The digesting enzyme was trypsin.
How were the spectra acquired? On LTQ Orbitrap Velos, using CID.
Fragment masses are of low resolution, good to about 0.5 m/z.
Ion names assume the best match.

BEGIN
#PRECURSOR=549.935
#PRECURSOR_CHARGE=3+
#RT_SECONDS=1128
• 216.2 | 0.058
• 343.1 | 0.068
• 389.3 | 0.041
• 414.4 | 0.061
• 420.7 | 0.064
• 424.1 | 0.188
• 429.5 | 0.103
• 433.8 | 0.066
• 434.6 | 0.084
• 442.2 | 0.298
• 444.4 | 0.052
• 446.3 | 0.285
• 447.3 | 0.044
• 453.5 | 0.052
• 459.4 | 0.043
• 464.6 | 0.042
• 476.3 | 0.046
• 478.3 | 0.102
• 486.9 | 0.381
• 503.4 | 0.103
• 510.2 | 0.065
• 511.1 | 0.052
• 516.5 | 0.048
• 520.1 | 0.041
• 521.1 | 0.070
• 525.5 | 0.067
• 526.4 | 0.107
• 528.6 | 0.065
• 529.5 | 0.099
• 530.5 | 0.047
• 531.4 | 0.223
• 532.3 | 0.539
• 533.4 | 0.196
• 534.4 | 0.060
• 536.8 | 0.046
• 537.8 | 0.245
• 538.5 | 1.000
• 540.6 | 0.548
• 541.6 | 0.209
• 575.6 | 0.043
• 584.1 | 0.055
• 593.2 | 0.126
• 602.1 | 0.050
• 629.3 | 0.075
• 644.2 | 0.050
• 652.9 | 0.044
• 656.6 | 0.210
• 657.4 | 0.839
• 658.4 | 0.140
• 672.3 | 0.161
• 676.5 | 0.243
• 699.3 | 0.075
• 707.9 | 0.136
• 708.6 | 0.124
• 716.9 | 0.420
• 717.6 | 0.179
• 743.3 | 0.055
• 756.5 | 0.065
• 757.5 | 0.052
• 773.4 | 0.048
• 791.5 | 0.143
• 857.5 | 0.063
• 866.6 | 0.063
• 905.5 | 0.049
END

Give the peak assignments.
y3	389.3
y4	446.3
y6	676.5
y7	791.5
y8	905.5
y8++	453.5
y12++	652.9
y13++	716.9
b2	216.2
b4	459.4
b5	516.5
b6	629.3
b8	857.5
b8++	429.5
b9++	486.9
b11++	602.1
y13-H2O++	707.9
b4-NH3	442.2
y4 isotope	447.3

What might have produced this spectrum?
{"SQKDGLNNDETGTLR": 0.99}

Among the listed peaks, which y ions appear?
y3, y4, y6, y7, y8, y12 and y13.

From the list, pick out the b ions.
b2, b4, b5, b6, b8, b9 and b11.

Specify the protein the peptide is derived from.
Pectinesterase (BN1708_004094, A0A0G4LVD8), residues 102 to 116; the same sequence is also encoded elsewhere (other genes: 3).